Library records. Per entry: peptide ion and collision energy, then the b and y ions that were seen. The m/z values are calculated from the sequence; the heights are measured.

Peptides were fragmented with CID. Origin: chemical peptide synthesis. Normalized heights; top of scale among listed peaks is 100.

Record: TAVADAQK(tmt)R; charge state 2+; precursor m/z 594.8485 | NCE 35
173.092 1% = b2
175.119 3% = y1
272.160 4% = b3
343.198 2% = b4
366.240 100% = y4^2
423.753 5% = y5^2
458.225 3% = b5
459.272 7% = y6^2
507.793 3% = b8^2
508.806 15% = y7^2
529.262 5% = b6
532.377 4% = y2
544.325 6% = y8^2
660.435 2% = y3
731.473 6% = y4
846.500 6% = y5
917.537 9% = y6
1014.578 12% = b8
1016.605 4% = y7

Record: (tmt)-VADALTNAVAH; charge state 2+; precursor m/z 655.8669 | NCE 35
227.114 21% = y2
326.182 5% = y3
329.239 5% = b1
397.219 3% = y4
400.276 6% = b2
456.233 1% = y9^2
511.262 4% = y5
515.303 32% = b3
586.340 13% = b4
612.310 4% = y6
699.424 21% = b5
725.394 2% = y7
796.431 22% = y8
800.472 10% = b6
911.458 2% = y9
914.514 11% = b7
982.495 7% = y10
985.552 36% = b8
1084.620 80% = b9
1155.657 100% = b10

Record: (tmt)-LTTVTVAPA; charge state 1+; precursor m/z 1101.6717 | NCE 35
444.302 2% = b2
545.350 5% = b3
644.418 15% = b4
745.466 21% = b5
844.534 48% = b6
915.571 100% = b7
1012.624 2% = b8

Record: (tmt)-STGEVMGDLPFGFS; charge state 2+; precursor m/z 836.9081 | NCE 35
310.140 1% = y3
457.208 3% = y4
554.261 61% = y5
604.314 5% = b4
667.345 15% = y6
703.382 24% = b5
782.372 3% = y7
891.444 2% = b7
970.434 10% = y9
1006.471 19% = b8
1069.502 1% = y10
1119.555 100% = b9
1363.677 7% = b11
1420.698 5% = b12

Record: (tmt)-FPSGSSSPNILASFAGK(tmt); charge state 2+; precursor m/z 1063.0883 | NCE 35
376.276 13% = y1
377.239 53% = b1
433.297 41% = y2
474.291 3% = b2
504.334 41% = y3
561.323 9% = b3
618.345 7% = b4
623.871 2% = y10^2
651.403 33% = y4
667.388 1% = y11^2
705.377 24% = b5
738.435 81% = y5
792.409 30% = b6
809.472 80% = y6
879.441 57% = b7
922.556 96% = y7
976.494 3% = b8
1035.640 39% = y8
1090.537 20% = b9
1149.683 4% = y9
1203.621 36% = b10
1246.736 100% = y10
1316.705 45% = b11
1333.768 24% = y11
1387.742 33% = b12
1420.800 15% = y12
1474.774 10% = b13
1507.832 6% = y13
1564.853 11% = y14
1621.842 8% = b14
1651.885 7% = y15
1692.879 22% = b15
1748.938 94% = y16
1749.901 87% = b16